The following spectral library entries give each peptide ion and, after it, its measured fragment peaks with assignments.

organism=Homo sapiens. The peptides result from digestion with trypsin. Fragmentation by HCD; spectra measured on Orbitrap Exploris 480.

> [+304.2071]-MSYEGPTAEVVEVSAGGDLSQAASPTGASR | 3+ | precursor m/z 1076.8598
• 1997.987 (44%)
• 1996.982 (22%)
• 1761.852 (13%)
• 1598.787 (11%)
• 1533.733 (28%) (y_17 M+1)
• 1532.731 (26%) (y_17)
• 1469.752 (25%)
• 1446.698 (15%) (y_16 M+1)
• 1445.698 (14%) (y_16)
• 1375.664 (42%) (y_15 M+1)
• 1374.661 (41%) (y_15)
• 1369.663 (18%) (b_10)
• 1356.675 (55%)
• 1317.640 (18%) (y_14)
• 1270.595 (48%) (b_9)
• 1144.596 (83%)
• 1141.552 (16%) (b_8)
• 1070.514 (22%) (b_7)
• 1032.506 (34%) (y_11)
• 1009.517 (19%)
• 945.476 (14%) (y_10)
• 872.414 (83%) (b_5)
• 817.415 (32%) (y_9)
• 815.393 (100%) (b_4)
• 797.436 (63%)
• 769.441 (14%)
• 747.367 (18%)
• 746.379 (29%) (y_8)
• 686.350 (38%) (b_3)
• 684.352 (85%)
• 675.342 (58%) (y_7)
• 656.358 (14%)
• 635.800 (36%)
• 626.795 (24%)
• 588.310 (69%) (y_6)
• 571.281 (36%) (y_6-NH3)
• 562.274 (83%)
• 555.309 (16%)
• 535.761 (21%)
• 526.756 (50%)
• 523.287 (16%) (b_2)
• 521.763 (13%)
• 456.208 (14%)
• 436.255 (20%) (b_1)
• 418.204 (76%)
• 399.188 (15%) (internal PTAE)
• 398.167 (13%)
• 392.246 (36%)
• 390.209 (13%) (y_4)
• 305.214 (18%) (whole tag)
• 287.134 (11%) (internal SQA)
• 262.151 (16%) (y_2)
• 238.119 (31%)
• 230.170 (29%)
• 229.118 (27%) (internal EV)
• 201.123 (15%) (internal LS)
• 201.087 (19%) (internal AE)
• 181.097 (23%)
• 175.119 (45%) (y_1)
• 171.113 (12%)
• 152.057 (27%)
• 138.055 (12%)
• 136.062 (14%)
• 112.050 (13%)
Conf.: confident

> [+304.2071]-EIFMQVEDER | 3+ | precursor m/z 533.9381
• 906.398 (7%) (y_7)
• 871.359 (5%)
• 825.449 (9%) (b_4)
• 775.358 (14%) (y_6)
• 758.331 (13%) (y_6-NH3)
• 757.347 (6%) (y_6-H2O)
• 736.361 (4%)
• 735.440 (2%)
• 734.350 (3%)
• 730.479 (3%)
• 696.346 (3%)
• 694.409 (51%) (b_3)
• 692.342 (3%)
• 666.414 (14%) (a_3)
• 647.299 (22%) (y_5)
• 621.354 (3%)
• 604.399 (8%)
• 564.402 (3%)
• 563.299 (2%)
• 548.231 (16%) (y_4)
• 547.341 (72%) (b_2)
• 538.352 (2%)
• 530.221 (3%) (y_4-H2O)
• 519.346 (12%) (a_2)
• 505.330 (5%)
• 491.278 (6%)
• 451.320 (12%)
• 442.272 (3%)
• 434.257 (76%) (b_1)
• 433.252 (3%)
• 420.241 (2%)
• 419.188 (11%) (y_3)
• 406.262 (9%) (a_1)
• 402.161 (4%) (y_3-NH3)
• 392.247 (3%)
• 388.288 (5%)
• 336.693 (3%)
• 323.225 (11%)
• 305.214 (14%) (whole tag)
• 304.161 (71%) (y_2)
• 287.135 (6%) (y_2-NH3)
• 286.151 (4%) (y_2-H2O)
• 269.124 (6%)
• 260.106 (5%) (internal MQ)
• 251.123 (3%)
• 248.194 (3%)
• 245.077 (6%) (internal ED)
• 230.170 (11%)
• 207.643 (3%)
• 203.118 (4%)
• 201.123 (4%)
• 200.139 (3%)
• 197.128 (3%)
• 183.113 (10%)
• 182.129 (3%)
• 175.119 (34%) (y_1)
• 158.092 (7%) (y_1-NH3)
• 149.074 (4%)
• 136.076 (9%)
• 120.081 (100%) (immonium F)
• 116.071 (6%)
• 115.087 (3%)
• 112.087 (5%) (immonium R-NH3)
• 110.071 (31%)
Conf.: confident

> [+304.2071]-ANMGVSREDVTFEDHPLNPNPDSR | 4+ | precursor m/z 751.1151
• 1855.884 (2%) (b_14)
• 1700.761 (12%)
• 1699.756 (7%)
• 1698.756 (3%)
• 1586.736 (2%)
• 1146.563 (2%) (y_10)
• 1109.507 (3%)
• 1050.062 (2%)
• 1009.505 (37%) (y_9)
• 996.973 (5%) (b_15^2+)
• 992.484 (2%) (y_9-NH3)
• 982.977 (3%)
• 928.443 (49%) (b_14^2+)
• 923.421 (3%)
• 919.430 (4%) (b_14-H2O^2+)
• 912.452 (12%) (y_8)
• 892.450 (2%)
• 870.930 (7%) (b_13^2+)
• 810.337 (3%)
• 806.408 (5%) (b_12^2+)
• 799.368 (23%) (y_7)
• 792.412 (2%)
• 782.341 (4%) (y_7-NH3)
• 777.424 (3%) (b_5)
• 773.044 (2%) (b_18^3+)
• 732.875 (8%) (b_11^2+)
• 723.870 (4%) (b_11-H2O^2+)
• 710.863 (2%)
• 685.326 (40%) (y_6)
• 682.351 (5%) (b_10^2+)
• 678.356 (5%) (b_4)
• 668.299 (3%) (y_6-NH3)
• 664.984 (5%) (b_15^3+)
• 655.653 (3%)
• 652.398 (4%)
• 632.816 (13%) (b_9^2+)
• 588.273 (3%) (y_5)
• 571.246 (3%) (y_5-NH3)
• 505.256 (2%) (y_9^2+)
• 490.294 (6%) (b_2)
• 474.230 (8%) (y_4)
• 457.203 (6%) (y_4-NH3)
• 451.319 (2%)
• 376.251 (4%) (b_1)
• 325.187 (11%) (internal PLN)
• 305.214 (3%) (whole tag)
• 262.151 (63%) (y_2)
• 253.093 (4%) (internal DH)
• 245.124 (4%) (y_2-NH3)
• 236.066 (3%)
• 235.119 (3%) (internal HP)
• 230.170 (5%)
• 225.098 (6%) (internal DH-CO)
• 213.087 (2%) (internal PD)
• 212.103 (8%) (internal NP)
• 211.144 (11%) (internal PL)
• 183.149 (17%) (internal PL-CO)
• 175.119 (8%) (y_1)
• 158.092 (3%) (y_1-NH3)
• 152.056 (2%)
• 120.081 (10%) (immonium F)
• 115.086 (2%)
• 112.087 (2%) (immonium R-NH3)
• 110.071 (100%) (immonium H)
Conf.: confident

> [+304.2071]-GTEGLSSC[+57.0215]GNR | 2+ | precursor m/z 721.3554
• 1315.580 (5%)
• 1313.573 (3%)
• 1286.585 (100%)
• 1285.579 (51%)
• 1284.577 (35%)
• 1269.564 (29%)
• 1268.564 (17%)
• 1267.558 (12%)
• 1266.559 (5%)
• 1256.571 (2%)
• 1251.549 (3%)
• 1250.547 (2%)
• 1242.557 (4%)
• 1240.549 (3%)
• 1227.551 (2%)
• 1225.545 (3%)
• 1224.545 (3%)
• 1212.541 (10%)
• 1196.579 (3%)
• 1194.510 (4%)
• 1137.496 (5%)
• 1130.491 (2%)
• 1080.474 (4%) (y_10)
• 979.425 (5%) (y_9)
• 936.496 (2%) (b_7)
• 850.383 (23%) (y_8)
• 849.462 (4%) (b_6)
• 833.356 (3%) (y_8-NH3)
• 793.360 (2%) (y_7)
• 762.431 (8%) (b_5)
• 734.436 (5%) (a_5)
• 712.352 (2%) (p-H2O^2+)
• 680.278 (6%) (y_6)
• 649.347 (13%) (b_4)
• 593.246 (6%) (y_5)
• 592.326 (6%) (b_3)
• 576.217 (2%) (y_5-NH3)
• 564.329 (2%) (a_3)
• 506.214 (5%) (y_4)
• 489.187 (4%) (y_4-NH3)
• 472.161 (4%)
• 463.283 (3%) (b_2)
• 362.236 (5%) (b_1)
• 346.183 (6%) (y_3)
• 332.102 (2%) (internal C[+57.0215]GN)
• 330.060 (4%)
• 329.157 (3%) (y_3-NH3)
• 312.130 (2%)
• 312.049 (17%)
• 305.215 (3%) (whole tag)
• 289.162 (2%) (y_2)
• 272.135 (5%) (y_2-NH3)
• 255.109 (2%)
• 250.093 (3%)
• 230.170 (13%)
• 175.119 (20%) (y_1)
• 158.092 (6%) (y_1-NH3)
• 152.057 (29%)
• 143.067 (4%)
• 142.956 (4%)
• 142.844 (2%)
• 136.062 (42%)
• 112.087 (6%) (immonium R-NH3)
• 112.051 (14%)
Conf.: confident

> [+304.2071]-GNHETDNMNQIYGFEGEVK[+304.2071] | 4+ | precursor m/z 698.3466
• 1317.583 (4%) (b_9)
• 1072.499 (6%) (b_7)
• 958.455 (8%) (b_6)
• 865.494 (6%) (y_5)
• 843.429 (5%) (b_5)
• 779.866 (10%) (b_11^2+)
• 771.353 (6%) (b_11-NH3^2+)
• 757.354 (6%)
• 742.381 (18%) (b_4)
• 736.452 (36%) (y_4)
• 723.323 (75%) (b_10^2+)
• 714.811 (32%) (b_10-NH3^2+)
• 714.318 (10%) (b_10-H2O^2+)
• 709.827 (8%)
• 709.326 (7%)
• 706.300 (5%)
• 700.815 (5%)
• 679.431 (7%) (y_3)
• 667.807 (32%)
• 659.294 (62%) (b_9^2+)
• 658.799 (6%)
• 650.782 (19%) (b_9-NH3^2+)
• 650.290 (10%) (b_9-H2O^2+)
• 645.296 (9%)
• 636.783 (6%)
• 613.338 (12%) (b_3)
• 602.273 (39%) (b_8^2+)
• 593.268 (5%) (b_8-H2O^2+)
• 588.276 (9%)
• 550.388 (46%) (y_2)
• 536.753 (83%) (b_7^2+)
• 528.239 (8%) (b_7-NH3^2+)
• 527.748 (9%) (b_7-H2O^2+)
• 522.755 (11%)
• 514.242 (7%)
• 482.551 (7%)
• 479.731 (20%) (b_6^2+)
• 476.278 (9%) (b_2)
• 451.320 (100%) (y_1)
• 450.317 (5%)
• 422.218 (8%) (b_5^2+)
• 388.288 (4%)
• 371.694 (16%) (b_4^2+)
• 334.140 (6%) (internal GFE)
• 307.172 (6%) (b_3^2+)
• 305.214 (7%) (whole tag)
• 298.103 (5%)
• 293.175 (6%)
• 277.118 (8%) (internal FE)
• 275.698 (5%) (y_2^2+)
• 243.108 (5%) (internal NQ)
• 230.170 (15%)
• 221.092 (7%) (internal YG)
• 205.097 (9%) (internal GF)
• 187.071 (13%) (internal EG)
• 183.113 (6%)
• 177.102 (23%) (internal GF-CO)
• 169.061 (5%) (internal EG-H2O)
• 159.076 (5%) (internal EG-CO)
• 152.057 (12%)
• 136.076 (41%) (immonium Y)
• 136.062 (5%)
• 120.081 (86%) (immonium F)
• 110.071 (9%) (immonium H)
Conf.: confident

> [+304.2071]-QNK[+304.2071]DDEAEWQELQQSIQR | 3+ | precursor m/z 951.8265
• 1874.850 (12%) (y_15)
• 1759.825 (34%) (y_14)
• 1644.796 (45%) (y_13)
• 1626.790 (13%) (y_13-H2O)
• 1515.754 (34%) (y_12)
• 1444.717 (30%) (y_11)
• 1383.675 (17%)
• 1382.672 (12%)
• 1349.173 (57%)
• 1348.672 (23%)
• 1340.666 (30%)
• 1340.164 (15%)
• 1315.675 (75%) (y_10)
• 1312.653 (9%)
• 1255.633 (10%)
• 1254.631 (9%)
• 1183.597 (13%)
• 1129.596 (61%) (y_9)
• 1112.571 (18%) (y_9-NH3)
• 1054.554 (31%)
• 1053.549 (18%)
• 1052.545 (14%)
• 1048.032 (9%) (b_12^2+)
• 1001.537 (66%) (y_8)
• 991.490 (23%) (b_11^2+)
• 946.154 (10%) (p-NH3^3+)
• 939.526 (19%)
• 938.522 (14%)
• 937.517 (11%)
• 926.968 (22%) (b_10^2+)
• 872.495 (75%) (y_7)
• 862.940 (18%) (b_9^2+)
• 848.944 (12%)
• 769.900 (94%) (b_8^2+)
• 759.411 (55%) (y_6)
• 755.904 (16%)
• 742.385 (13%) (y_6-NH3)
• 705.379 (27%) (b_7^2+)
• 691.382 (10%)
• 669.861 (35%) (b_6^2+)
• 655.864 (9%)
• 631.352 (44%) (y_5)
• 614.324 (10%) (y_5-NH3)
• 605.339 (58%) (b_5^2+)
• 547.826 (31%) (b_4^2+)
• 547.317 (17%) (b_2)
• 503.293 (39%) (y_4)
• 490.312 (9%) (b_3^2+)
• 451.319 (11%)
• 433.273 (47%) (b_1)
• 416.261 (15%) (y_3)
• 405.278 (11%) (a_1)
• 315.145 (12%) (internal WQ)
• 305.214 (32%) (whole tag)
• 303.177 (28%) (y_2)
• 286.151 (25%) (y_2-NH3)
• 242.150 (12%) (internal LQ)
• 230.170 (100%)
• 175.119 (86%) (y_1)
• 173.149 (16%)
• 159.092 (28%) (immonium W)
• 158.092 (9%) (y_1-NH3)
• 152.057 (23%)
• 136.062 (14%)
Conf.: confident